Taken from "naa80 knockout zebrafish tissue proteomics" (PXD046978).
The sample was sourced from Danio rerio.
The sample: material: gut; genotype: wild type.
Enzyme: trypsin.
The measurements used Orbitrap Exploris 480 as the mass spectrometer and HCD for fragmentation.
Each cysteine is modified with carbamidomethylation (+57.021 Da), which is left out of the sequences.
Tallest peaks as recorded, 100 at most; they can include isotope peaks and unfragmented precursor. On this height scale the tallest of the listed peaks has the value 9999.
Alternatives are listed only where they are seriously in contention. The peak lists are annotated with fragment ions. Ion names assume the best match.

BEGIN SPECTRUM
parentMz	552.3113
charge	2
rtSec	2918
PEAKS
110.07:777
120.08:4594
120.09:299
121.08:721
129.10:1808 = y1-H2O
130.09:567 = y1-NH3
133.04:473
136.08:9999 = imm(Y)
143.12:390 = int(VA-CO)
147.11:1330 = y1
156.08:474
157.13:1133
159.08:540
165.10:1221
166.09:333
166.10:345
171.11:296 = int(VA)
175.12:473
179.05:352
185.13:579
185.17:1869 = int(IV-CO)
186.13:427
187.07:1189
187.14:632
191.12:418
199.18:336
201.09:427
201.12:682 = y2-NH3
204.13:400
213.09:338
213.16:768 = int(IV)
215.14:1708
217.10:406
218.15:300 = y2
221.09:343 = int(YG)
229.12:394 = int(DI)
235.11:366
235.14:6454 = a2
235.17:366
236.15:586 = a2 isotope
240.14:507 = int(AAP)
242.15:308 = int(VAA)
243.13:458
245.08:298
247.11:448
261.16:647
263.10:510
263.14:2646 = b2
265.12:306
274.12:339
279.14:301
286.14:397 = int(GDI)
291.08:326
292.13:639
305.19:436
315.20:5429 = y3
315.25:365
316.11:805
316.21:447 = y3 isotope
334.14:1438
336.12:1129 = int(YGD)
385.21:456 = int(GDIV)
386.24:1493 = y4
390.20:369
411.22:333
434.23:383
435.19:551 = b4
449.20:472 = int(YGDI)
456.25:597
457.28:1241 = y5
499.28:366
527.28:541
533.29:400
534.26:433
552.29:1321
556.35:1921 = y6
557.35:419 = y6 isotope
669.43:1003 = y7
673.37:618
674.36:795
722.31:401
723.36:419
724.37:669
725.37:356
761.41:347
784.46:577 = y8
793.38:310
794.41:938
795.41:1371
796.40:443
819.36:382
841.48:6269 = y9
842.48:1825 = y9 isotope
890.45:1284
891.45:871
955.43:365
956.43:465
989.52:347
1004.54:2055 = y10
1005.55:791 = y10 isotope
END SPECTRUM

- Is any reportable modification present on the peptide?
  No modifications to list.

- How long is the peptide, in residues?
  Residue count: 11.

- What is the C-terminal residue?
  Lysine, i.e. K.

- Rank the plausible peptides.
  {"VYGDIVAAPAK": 0.99}

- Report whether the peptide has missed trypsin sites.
  None present.

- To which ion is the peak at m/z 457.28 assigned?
  m/z 457.28 represents y5, namely the last 5 residues (AAPAK), charge 1+.

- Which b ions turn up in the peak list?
  b2 and b4.